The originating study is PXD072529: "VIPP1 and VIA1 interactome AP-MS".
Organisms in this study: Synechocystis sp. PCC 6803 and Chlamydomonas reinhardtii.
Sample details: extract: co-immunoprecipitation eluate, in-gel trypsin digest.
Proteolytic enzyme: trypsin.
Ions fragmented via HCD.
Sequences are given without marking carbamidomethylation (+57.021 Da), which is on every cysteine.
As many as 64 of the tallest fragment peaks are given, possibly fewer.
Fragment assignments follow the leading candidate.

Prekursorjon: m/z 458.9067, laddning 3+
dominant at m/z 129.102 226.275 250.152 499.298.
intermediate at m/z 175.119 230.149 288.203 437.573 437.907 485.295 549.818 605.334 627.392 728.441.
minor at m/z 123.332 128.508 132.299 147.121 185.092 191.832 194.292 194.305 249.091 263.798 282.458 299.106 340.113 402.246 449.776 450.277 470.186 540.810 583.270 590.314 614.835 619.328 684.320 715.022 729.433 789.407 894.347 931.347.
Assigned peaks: y1 (175.119) | y3 (402.246) | y4 (499.298) | y4++ (250.152) | y5 (627.392) | y6 (728.441) | y8++ (449.776) | y9++ (485.295) | y10++ (549.818) | y10-H2O++ (540.810) | y11-H2O++ (605.334) | b5-CH4SO (470.186) | b6-CH4SO (583.270) | b7-CH4SO (684.320) | a2 (249.091) | precursor-CH4SO+++ (437.573) | internal TK (230.149) | precursor-CH4SO+++ iso1 (437.907) | y8++ iso1 (450.277)
Best hit: M[Oxidation]EEAGLTKPVQR
Est. probability: 99%
Modified residues: oxidation on M1
Chemical formula: C57H99N17O20S
Theoretical neutral mass: 1373.6973 Da
Precursor mass error: +0.7 ppm
Matched intensity: 56%
Bonds covered: 8 of 11
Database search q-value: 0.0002
Protein: ABC transporter domain-containing protein (CHLRE_11g467781v5, A0A2K3D802)
Protein positions: 348-359
Stretches of unproven order: M1-E2, G5-L6, V10-Q11